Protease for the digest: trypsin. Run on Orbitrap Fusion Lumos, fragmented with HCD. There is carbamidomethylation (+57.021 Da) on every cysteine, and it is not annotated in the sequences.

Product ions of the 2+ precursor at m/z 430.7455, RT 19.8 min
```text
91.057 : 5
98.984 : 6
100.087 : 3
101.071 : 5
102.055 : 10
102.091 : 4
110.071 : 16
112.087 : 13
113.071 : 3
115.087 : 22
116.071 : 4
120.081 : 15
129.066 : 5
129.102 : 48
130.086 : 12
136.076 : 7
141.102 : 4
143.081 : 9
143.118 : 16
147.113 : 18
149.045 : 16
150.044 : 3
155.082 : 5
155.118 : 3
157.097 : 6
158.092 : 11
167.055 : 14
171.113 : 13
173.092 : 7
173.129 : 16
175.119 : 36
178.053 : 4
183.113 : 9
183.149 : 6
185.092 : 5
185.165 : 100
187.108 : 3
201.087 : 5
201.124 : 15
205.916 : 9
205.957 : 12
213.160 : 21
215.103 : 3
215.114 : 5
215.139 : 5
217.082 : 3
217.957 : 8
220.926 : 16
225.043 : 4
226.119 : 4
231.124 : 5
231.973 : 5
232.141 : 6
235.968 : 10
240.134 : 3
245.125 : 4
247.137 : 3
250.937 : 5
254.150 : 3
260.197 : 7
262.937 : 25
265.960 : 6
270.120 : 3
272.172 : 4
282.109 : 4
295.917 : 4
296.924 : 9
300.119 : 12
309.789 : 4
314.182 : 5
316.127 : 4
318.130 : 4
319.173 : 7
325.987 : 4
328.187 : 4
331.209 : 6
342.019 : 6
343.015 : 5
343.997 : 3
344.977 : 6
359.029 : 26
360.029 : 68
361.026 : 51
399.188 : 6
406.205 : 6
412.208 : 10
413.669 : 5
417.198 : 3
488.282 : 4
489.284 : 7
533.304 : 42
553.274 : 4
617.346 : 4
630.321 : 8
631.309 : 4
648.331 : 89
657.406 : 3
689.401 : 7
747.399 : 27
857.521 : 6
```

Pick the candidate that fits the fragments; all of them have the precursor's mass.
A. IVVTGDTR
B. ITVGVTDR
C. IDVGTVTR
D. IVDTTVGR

It's D: IVDTTVGR.

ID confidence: 0.99
Marked peaks: imm. R-NH3 112.087; y1-NH3 158.092; y1 175.119; a2 185.165; b2 213.160; y2-NH3 215.114; y2 232.141; DTT-H2O internal 300.119; y3-NH3 314.182; DTT internal 318.130; b3 328.187; y3 331.209; VDTT internal 417.198; y5 533.304; y6-H2O 630.321; y6-NH3 631.309; y6 648.331; y7 747.399